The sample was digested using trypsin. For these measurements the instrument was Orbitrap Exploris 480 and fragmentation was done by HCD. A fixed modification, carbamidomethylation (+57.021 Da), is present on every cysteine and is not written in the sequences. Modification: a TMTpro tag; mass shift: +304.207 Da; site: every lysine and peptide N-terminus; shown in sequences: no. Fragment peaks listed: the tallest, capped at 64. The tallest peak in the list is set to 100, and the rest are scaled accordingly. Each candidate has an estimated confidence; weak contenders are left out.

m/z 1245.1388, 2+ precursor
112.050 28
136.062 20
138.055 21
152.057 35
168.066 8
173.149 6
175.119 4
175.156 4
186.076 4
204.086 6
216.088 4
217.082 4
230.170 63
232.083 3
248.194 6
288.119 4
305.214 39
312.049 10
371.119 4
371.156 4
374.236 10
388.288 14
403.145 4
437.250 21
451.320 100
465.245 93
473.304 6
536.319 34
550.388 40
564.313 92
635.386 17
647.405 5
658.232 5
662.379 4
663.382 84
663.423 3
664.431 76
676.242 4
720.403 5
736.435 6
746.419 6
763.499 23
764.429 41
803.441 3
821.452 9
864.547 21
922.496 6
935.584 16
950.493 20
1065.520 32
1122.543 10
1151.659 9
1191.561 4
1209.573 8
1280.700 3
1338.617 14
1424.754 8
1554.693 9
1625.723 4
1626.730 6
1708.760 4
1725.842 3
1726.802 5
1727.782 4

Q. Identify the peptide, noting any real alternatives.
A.
1. CVVTGEDGSESEATVNVK (prob. 0.99)

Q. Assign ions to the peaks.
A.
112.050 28 unknown
136.062 20 unknown
138.055 21 unknown
152.057 35 unknown
168.066 8 unknown
173.149 6 unknown
175.119 4 unknown
175.156 4 unknown
186.076 4 unknown
204.086 6 unknown
216.088 4 unknown
217.082 4 internal SE
230.170 63 unknown
232.083 3 unknown
248.194 6 unknown
288.119 4 internal TGE
305.214 39 intact tag
312.049 10 unknown
371.119 4 unknown
371.156 4 unknown
374.236 10 unknown
388.288 14 unknown
403.145 4 internal TGED
437.250 21 a1
451.320 100 y1
465.245 93 b1
473.304 6 unknown
536.319 34 a2
550.388 40 y2
564.313 92 b2
635.386 17 a3
647.405 5 y3-NH3
658.232 5 unknown
662.379 4 unknown
663.382 84 b3
663.423 3 unknown
664.431 76 y3
676.242 4 unknown
720.403 5 unknown
736.435 6 a4
746.419 6 b4-H2O
763.499 23 y4
764.429 41 b4
803.441 3 b5-H2O
821.452 9 b5
864.547 21 y5
922.496 6 a6
935.584 16 y6
950.493 20 b6
1065.520 32 b7
1122.543 10 b8
1151.659 9 y8
1191.561 4 b9-H2O
1209.573 8 b9
1280.700 3 y9
1338.617 14 b10
1424.754 8 y11
1554.693 9 b12
1625.723 4 b13
1626.730 6 b13 M+1
1708.760 4 b14-H2O
1725.842 3 y14
1726.802 5 unknown
1727.782 4 unknown

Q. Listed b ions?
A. b1, b2, b3, b4, b5, b6, b7, b8, b9, b10, b12 and b13.

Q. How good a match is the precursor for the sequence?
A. The calculated m/z is 1245.1379, so the error is +0.7 ppm.

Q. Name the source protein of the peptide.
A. Neural cell adhesion molecule 1 (NCAM1, P13591), residues 96 to 113.

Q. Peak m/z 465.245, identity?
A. m/z 465.245: b1, the first residue (C), charge 1+.